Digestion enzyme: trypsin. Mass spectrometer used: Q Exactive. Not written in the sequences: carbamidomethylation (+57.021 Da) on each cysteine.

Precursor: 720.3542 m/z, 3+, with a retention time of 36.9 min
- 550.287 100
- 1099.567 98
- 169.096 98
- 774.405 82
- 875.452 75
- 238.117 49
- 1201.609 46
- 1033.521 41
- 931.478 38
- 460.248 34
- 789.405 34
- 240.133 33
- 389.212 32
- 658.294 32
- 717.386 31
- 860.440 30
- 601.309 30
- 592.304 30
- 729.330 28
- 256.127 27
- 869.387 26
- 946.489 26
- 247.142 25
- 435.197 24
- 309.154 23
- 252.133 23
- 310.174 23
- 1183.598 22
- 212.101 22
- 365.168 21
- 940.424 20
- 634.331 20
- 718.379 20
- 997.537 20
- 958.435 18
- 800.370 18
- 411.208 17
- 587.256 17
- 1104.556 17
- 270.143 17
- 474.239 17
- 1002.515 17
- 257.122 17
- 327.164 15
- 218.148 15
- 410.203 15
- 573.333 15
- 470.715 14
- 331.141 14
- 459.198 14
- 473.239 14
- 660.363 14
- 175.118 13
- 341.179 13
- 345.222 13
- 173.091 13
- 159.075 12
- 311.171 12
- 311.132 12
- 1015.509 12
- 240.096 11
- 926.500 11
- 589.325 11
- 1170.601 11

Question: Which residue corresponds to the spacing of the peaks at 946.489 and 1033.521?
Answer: Difference 87.032, in line with serine (S) (residue mass 87.032).

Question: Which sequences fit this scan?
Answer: MAQQQAAASAPASATGGSIAGNAK
Conf.: very high
Lower-ranked matches: nothing close

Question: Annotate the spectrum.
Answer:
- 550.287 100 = ?
- 1099.567 98 = ?
- 169.096 98 = AP internal
- 774.405 82 = y9
- 875.452 75 = y10
- 238.117 49 = SAP-18 internal
- 1201.609 46 = y14
- 1033.521 41 = y12
- 931.478 38 = ?
- 460.248 34 = y5
- 789.405 34 = ?
- 240.133 33 = APA internal
- 389.212 32 = y4
- 658.294 32 = b6
- 717.386 31 = y8
- 860.440 30 = ?
- 601.309 30 = y14^2
- 592.304 30 = y14-18^2
- 729.330 28 = b7
- 256.127 27 = SAP internal
- 869.387 26 = b9-18
- 946.489 26 = y11
- 247.142 25 = ?
- 435.197 24 = ?
- 309.154 23 = ?
- 252.133 23 = ?
- 310.174 23 = ?
- 1183.598 22 = y14-18
- 212.101 22 = ?
- 365.168 21 = ?
- 940.424 20 = b10-18
- 634.331 20 = ?
- 718.379 20 = ?
- 997.537 20 = ?
- 958.435 18 = b10
- 800.370 18 = b8
- 411.208 17 = ?
- 587.256 17 = b5
- 1104.556 17 = y13
- 270.143 17 = ?
- 474.239 17 = ?
- 1002.515 17 = ?
- 257.122 17 = QQ internal
- 327.164 15 = ASAP internal
- 218.148 15 = y2
- 410.203 15 = ?
- 573.333 15 = y6
- 470.715 14 = ?
- 331.141 14 = b3
- 459.198 14 = b4
- 473.239 14 = ?
- 660.363 14 = y7
- 175.118 13 = ?
- 341.179 13 = ?
- 345.222 13 = ?
- 173.091 13 = AT internal
- 159.075 12 = AS internal
- 311.171 12 = ?
- 311.132 12 = ?
- 1015.509 12 = y12-18
- 240.096 11 = ?
- 926.500 11 = ?
- 589.325 11 = ?
- 1170.601 11 = ?

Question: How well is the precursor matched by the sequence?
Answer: Since the calculated m/z is 720.3552, the error works out to -1.3 ppm.

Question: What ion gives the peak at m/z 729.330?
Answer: m/z 729.330 is b7: the first 7 residues (MAQQQAA), charge 1+.

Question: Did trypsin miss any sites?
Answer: There are none.